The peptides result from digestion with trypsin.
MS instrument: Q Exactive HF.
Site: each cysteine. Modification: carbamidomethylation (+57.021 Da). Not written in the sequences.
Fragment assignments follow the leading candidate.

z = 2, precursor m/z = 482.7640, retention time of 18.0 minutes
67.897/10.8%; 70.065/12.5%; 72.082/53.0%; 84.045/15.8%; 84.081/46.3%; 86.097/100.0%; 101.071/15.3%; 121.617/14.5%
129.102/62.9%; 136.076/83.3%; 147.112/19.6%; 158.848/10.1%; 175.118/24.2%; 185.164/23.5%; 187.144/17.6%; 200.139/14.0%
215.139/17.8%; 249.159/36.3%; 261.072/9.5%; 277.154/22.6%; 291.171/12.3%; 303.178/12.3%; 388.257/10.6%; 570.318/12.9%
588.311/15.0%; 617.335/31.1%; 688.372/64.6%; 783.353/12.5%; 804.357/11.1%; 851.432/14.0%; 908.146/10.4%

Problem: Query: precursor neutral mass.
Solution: 963.513 Da, where the mass equals 2 times (m/z − 1.00728).

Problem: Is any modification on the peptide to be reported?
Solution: Modifications to report: none.

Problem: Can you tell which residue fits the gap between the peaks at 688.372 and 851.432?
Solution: The residue mass of tyrosine (Y) is 163.063, which matches the gap of 163.060.

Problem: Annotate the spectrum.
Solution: {"175.118": "y1", "303.178": "y3", "617.335": "y6", "688.372": "y7", "851.432": "y8", "277.154": "b2", "249.159": "a2", "72.082": "imm(V)", "84.045": "imm(Q-NH3)", "86.097": "imm(L/I)", "101.071": "imm(Q)", "136.076": "imm(Y)"}

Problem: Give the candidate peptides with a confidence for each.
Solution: LYASQVAGR, 99%

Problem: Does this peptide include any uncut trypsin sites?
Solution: Missed cleavages: none.

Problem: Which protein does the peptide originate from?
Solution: Short/branched chain specific acyl-CoA dehydrogenase, mitochondrial (ASPBRDRAFT_39423, A0A1L9URY6), residues 376 to 384.

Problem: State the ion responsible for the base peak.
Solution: Ion imm(L/I) is the peak at m/z 86.097: the immonium ion of leucine or isoleucine.